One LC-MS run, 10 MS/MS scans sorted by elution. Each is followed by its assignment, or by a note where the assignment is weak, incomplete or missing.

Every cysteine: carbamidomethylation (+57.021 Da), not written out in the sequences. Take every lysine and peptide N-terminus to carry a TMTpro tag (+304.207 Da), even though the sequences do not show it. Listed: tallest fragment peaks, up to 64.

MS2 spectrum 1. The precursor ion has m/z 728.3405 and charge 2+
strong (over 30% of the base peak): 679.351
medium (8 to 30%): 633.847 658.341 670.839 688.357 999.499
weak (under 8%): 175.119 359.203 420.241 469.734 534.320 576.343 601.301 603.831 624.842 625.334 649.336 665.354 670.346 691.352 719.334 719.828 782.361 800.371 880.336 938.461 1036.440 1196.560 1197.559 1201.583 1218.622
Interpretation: DRPPCS[Phospho]PSR
Confidence: 0.99
Chemical formula: C50[13C]7H96N17[15N]2O21PS; Neutral mass: 1454.666 Da
Ion assignments:
- 175.119: y1
- 359.203: y3
- 880.336: y7
- 1036.440: y8
- 420.241: b1
- 576.343: b2
- 782.361: y7-H3PO4
- 938.461: y8-H3PO4
- 469.734: y8-H3PO4^2
- 999.499: b6-H3PO4
- 679.351: parent-H3PO4^2
- 719.334: parent-H2O^2
- 719.828: parent-NH3^2

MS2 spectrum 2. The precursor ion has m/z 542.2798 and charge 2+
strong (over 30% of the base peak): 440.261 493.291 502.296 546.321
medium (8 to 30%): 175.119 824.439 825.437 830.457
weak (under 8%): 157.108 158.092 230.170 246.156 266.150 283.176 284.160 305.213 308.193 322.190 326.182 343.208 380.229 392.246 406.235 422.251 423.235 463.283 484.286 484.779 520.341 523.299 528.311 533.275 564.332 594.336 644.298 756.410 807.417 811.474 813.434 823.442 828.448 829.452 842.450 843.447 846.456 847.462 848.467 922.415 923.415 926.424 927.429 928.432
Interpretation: SAT[Phospho]PPAR
Confidence: 0.99
Chemical formula: C37[13C]7H76N11[15N]2O16P; Neutral mass: 1082.545 Da
Ion assignments:
- 175.119: y1
- 246.156: y2
- 343.208: y3
- 440.261: y4
- 392.246: b1
- 463.283: b2
- 644.298: b3
- 157.108: y1-H2O
- 158.092: y1-NH3
- 326.182: y3-NH3
- 422.251: y4-H2O
- 423.235: y4-NH3
- 523.299: y5-H3PO4
- 594.336: y6-H3PO4
- 546.321: b3-H3PO4
- 493.291: parent-H3PO4^2
- 533.275: parent-H2O^2
- 266.150: internal PPA
- 305.213: cleaved tag

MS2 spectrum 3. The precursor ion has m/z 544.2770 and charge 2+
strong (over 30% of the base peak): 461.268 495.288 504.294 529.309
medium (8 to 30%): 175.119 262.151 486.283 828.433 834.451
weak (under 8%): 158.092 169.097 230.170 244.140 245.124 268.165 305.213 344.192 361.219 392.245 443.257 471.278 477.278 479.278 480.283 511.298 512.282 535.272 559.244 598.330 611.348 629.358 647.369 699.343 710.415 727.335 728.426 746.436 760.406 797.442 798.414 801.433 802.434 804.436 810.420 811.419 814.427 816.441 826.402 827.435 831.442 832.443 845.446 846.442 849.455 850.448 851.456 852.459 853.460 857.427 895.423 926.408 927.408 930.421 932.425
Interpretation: SS[Phospho]PAVSR
Confidence: 0.99
Chemical formula: C36[13C]7H76N11[15N]2O17P; Neutral mass: 1086.539 Da
Ion assignments:
- 175.119: y1
- 262.151: y2
- 361.219: y3
- 529.309: y5
- 392.245: b1
- 559.244: b2
- 727.335: b4
- 826.402: b5
- 158.092: y1-NH3
- 244.140: y2-H2O
- 245.124: y2-NH3
- 344.192: y3-NH3
- 511.298: y5-H2O
- 512.282: y5-NH3
- 598.330: y6-H3PO4
- 461.268: b2-H3PO4
- 629.358: b4-H3PO4
- 728.426: b5-H3PO4
- 895.423: b6-H2O
- 699.343: a4
- 495.288: parent-H3PO4^2
- 535.272: parent-H2O^2
- 169.097: internal PA
- 268.165: internal PAV
- 305.213: cleaved tag

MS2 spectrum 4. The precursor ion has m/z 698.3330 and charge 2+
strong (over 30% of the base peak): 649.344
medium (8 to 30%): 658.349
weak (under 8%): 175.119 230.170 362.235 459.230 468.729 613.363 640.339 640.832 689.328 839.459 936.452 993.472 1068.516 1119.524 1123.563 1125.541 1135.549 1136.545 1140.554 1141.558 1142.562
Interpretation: GPPGPESQS[Phospho]R
Confidence: 0.50
Alternatives: GPPGPES[Phospho]QSR (confidence 0.40)
The fragments leave the site open.
Neutral mass: 1394.651 Da
Ion assignments, assuming the first:
- 175.119: y1
- 362.235: b1
- 613.363: b4
- 839.459: b6
- 459.230: y4-H3PO4
- 936.452: y9-H3PO4
- 468.729: y9-H3PO4^2
- 1123.563: b9-H3PO4
- 649.344: parent-H3PO4^2
- 689.328: parent-H2O^2

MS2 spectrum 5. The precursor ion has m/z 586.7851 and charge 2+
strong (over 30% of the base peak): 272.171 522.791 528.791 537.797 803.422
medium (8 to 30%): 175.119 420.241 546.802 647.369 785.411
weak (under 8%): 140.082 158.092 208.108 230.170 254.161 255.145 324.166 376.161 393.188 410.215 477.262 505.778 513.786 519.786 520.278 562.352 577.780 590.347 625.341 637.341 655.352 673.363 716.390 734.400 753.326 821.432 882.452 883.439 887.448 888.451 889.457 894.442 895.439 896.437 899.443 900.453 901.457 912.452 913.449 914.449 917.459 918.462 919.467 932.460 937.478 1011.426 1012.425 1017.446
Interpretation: DGLGSS[Phospho]PR
Confidence: 0.99
Chemical formula: C39[13C]7H79N12[15N]2O19P; Neutral mass: 1171.556 Da
Ion assignments:
- 175.119: y1
- 272.171: y2
- 753.326: y7
- 420.241: b1
- 477.262: b2
- 590.347: b3
- 647.369: b4
- 734.400: b5
- 158.092: y1-NH3
- 254.161: y2-H2O
- 255.145: y2-NH3
- 655.352: y7-H3PO4
- 716.390: b5-H2O
- 803.422: b6-H3PO4
- 562.352: a3
- 537.797: parent-H3PO4^2
- 577.780: parent-H2O^2

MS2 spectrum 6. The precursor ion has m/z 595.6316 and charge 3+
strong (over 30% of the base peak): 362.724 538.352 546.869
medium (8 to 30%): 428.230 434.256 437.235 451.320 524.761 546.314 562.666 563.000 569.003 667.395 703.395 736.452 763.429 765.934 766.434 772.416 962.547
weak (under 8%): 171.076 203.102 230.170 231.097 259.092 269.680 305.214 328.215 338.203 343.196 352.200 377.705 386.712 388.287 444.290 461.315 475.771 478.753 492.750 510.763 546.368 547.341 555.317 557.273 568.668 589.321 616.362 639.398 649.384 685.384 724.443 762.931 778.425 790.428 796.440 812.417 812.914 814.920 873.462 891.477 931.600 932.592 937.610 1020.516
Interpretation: ELS[Phospho]SSTEESK
Confidence: 0.70
Alternatives: ELSS[Phospho]STEESK (confidence 0.25)
The fragments leave the site open.
Neutral mass: 1783.873 Da
Ion assignments, assuming the first:
- 451.320: y1
- 538.352: y2
- 269.680: y2^2
- 667.395: y3
- 796.440: y4
- 434.256: b1
- 547.341: b2
- 649.384: y3-H2O
- 778.425: y4-H2O
- 616.362: b3-H3PO4
- 703.395: b4-H3PO4
- 790.428: b5-H3PO4
- 891.477: b6-H3PO4
- 1020.516: b7-H3PO4
- 305.214: cleaved tag

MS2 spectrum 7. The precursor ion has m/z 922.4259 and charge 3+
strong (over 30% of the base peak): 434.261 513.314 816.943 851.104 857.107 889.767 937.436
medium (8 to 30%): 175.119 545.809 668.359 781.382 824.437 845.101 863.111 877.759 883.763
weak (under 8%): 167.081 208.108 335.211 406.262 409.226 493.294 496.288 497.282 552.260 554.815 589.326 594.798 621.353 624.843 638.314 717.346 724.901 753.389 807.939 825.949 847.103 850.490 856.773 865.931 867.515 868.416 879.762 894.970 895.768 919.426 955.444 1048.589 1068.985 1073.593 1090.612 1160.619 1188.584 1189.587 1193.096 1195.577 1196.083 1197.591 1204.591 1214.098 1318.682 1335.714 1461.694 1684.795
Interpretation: TSQCSS[Phospho]PSLSASPGS[Phospho]PTRPQIR
Confidence: 0.98
Chemical formula: C101[13C]7H184N32[15N]2O44P2S; Neutral mass: 2764.256 Da
Ion assignments:
- 175.119: y1
- 513.314: y4
- 335.211: y5^2
- 867.515: y7
- 434.261: y7^2
- 1188.584: y10
- 594.798: y10^2
- 638.314: y11^2
- 717.346: y13^2
- 865.931: y16^2
- 406.262: b1
- 493.294: b2
- 621.353: b3
- 781.382: b4
- 868.416: b5
- 496.288: y4-NH3
- 850.490: y7-NH3
- 497.282: y9-H3PO4^2
- 1090.612: y10-H3PO4
- 545.809: y10-H3PO4^2
- 589.326: y11-H3PO4^2
- 624.843: y12-H3PO4^2
- 1335.714: y13-H3PO4
- 668.359: y13-H3PO4^2
- 724.901: y14-H3PO4^2
- 816.943: y16-H3PO4^2
- 937.436: b6-H3PO4
- 753.389: a4
- 889.767: parent-H3PO4^3
- 1189.587: y10 iso1

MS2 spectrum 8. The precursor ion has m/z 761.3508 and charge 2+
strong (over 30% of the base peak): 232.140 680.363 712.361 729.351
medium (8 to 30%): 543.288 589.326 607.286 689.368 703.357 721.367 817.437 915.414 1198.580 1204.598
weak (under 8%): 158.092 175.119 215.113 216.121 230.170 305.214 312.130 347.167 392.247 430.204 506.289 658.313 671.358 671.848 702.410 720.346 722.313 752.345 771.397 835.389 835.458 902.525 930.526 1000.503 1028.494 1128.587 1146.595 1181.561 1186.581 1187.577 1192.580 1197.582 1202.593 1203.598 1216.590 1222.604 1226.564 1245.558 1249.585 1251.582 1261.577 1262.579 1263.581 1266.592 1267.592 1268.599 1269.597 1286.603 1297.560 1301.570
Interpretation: SNT[Phospho]LDIM[Oxidation]DGR
Confidence: 0.99
Chemical formula: C52[13C]7H102N15[15N]2O25PS; Neutral mass: 1520.687 Da
Ion assignments:
- 175.119: y1
- 232.140: y2
- 347.167: y3
- 607.286: y5
- 722.313: y6
- 835.389: y7
- 392.247: b1
- 506.289: b2
- 915.414: b5
- 1028.494: b6
- 158.092: y1-NH3
- 215.113: y2-NH3
- 430.204: y4-CH4SO
- 543.288: y5-CH4SO
- 658.313: y6-CH4SO
- 771.397: y7-CH4SO
- 589.326: b3-H3PO4
- 702.410: b4-H3PO4
- 817.437: b5-H3PO4
- 930.526: b6-H3PO4
- 1192.580: b8-H3PO4
- 1226.564: b8-CH4SO
- 1000.503: a6
- 712.361: parent-H3PO4^2
- 729.351: parent-CH4SO^2
- 752.345: parent-H2O^2
- 305.214: cleaved tag

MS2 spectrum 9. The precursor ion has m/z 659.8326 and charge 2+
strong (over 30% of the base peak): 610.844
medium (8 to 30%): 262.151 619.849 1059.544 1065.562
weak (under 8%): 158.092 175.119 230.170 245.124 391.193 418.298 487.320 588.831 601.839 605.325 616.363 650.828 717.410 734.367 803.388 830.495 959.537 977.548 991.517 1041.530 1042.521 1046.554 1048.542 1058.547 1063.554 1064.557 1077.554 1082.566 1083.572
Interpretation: IS[Phospho]ETLESR
Confidence: 0.99
Chemical formula: C46[13C]7H93N12[15N]2O22P; Neutral mass: 1317.651 Da
Ion assignments:
- 175.119: y1
- 262.151: y2
- 391.193: y3
- 605.325: y5
- 734.367: y6
- 418.298: b1
- 158.092: y1-NH3
- 245.124: y2-NH3
- 803.388: y7-H3PO4
- 487.320: b2-H3PO4
- 616.363: b3-H3PO4
- 717.410: b4-H3PO4
- 830.495: b5-H3PO4
- 959.537: b6-H3PO4
- 610.844: parent-H3PO4^2
- 650.828: parent-H2O^2

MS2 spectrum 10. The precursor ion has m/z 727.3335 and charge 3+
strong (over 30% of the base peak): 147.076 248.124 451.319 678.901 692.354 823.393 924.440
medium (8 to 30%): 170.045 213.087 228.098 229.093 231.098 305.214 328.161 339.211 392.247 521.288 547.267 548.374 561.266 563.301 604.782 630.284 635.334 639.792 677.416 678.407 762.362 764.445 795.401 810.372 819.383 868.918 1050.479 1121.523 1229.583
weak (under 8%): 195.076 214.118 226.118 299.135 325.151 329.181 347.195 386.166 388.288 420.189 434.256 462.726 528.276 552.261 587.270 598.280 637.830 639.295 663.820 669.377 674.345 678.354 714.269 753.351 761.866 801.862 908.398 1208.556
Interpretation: SENGMTGS[Phospho]ASSLNNVVTQ
Confidence: 0.95
Chemical formula: C78[13C]7H144N23[15N]2O37PS; Neutral mass: 2178.979 Da
Ion assignments:
- 147.076: y1
- 248.124: y2
- 347.195: y3
- 674.345: y6
- 392.247: b1
- 521.288: b2
- 635.334: b3
- 692.354: b4
- 823.393: b5
- 924.440: b6
- 231.098: y2-NH3
- 329.181: y3-H2O
- 1050.479: b8-H3PO4
- 1121.523: b9-H3PO4
- 1208.556: b10-H3PO4
- 795.401: a5
- 214.118: internal NV
- 229.093: internal NN
- 328.161: internal NNV
- 305.214: cleaved tag

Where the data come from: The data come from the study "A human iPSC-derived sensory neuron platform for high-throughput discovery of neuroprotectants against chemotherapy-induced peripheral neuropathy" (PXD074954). Organism(s): Homo sapiens. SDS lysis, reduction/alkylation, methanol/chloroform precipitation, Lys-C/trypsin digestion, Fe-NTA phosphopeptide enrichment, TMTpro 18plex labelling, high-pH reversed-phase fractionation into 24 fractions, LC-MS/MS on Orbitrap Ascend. Sample details: run type: fraction series; extract: Fe-NTA phosphopeptide enrichment; fraction: 19. Protease used: trypsin. The instrument in this experiment was Orbitrap Ascend; ions were fragmented by HCD.